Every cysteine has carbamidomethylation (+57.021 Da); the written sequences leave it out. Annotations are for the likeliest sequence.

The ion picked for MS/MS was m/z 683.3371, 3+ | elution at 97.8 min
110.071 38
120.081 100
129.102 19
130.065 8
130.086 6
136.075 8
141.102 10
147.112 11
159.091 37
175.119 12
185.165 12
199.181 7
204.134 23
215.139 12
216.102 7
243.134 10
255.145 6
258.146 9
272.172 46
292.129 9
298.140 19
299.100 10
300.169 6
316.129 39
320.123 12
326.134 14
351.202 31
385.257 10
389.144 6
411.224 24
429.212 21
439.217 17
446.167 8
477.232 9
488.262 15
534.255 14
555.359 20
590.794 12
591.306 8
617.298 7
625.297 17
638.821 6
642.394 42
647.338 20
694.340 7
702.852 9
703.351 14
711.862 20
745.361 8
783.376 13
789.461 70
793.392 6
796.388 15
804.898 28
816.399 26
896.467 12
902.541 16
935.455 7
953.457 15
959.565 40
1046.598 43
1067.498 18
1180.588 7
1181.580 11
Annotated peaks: no assignments
Ranking: none found
Measured neutral mass: 2046.989 Da

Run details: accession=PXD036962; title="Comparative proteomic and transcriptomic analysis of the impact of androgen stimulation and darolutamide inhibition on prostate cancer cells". Sample organism: Homo sapiens. Digestion of the proteins employed trypsin. Run on Q Exactive Plus, fragmented with HCD.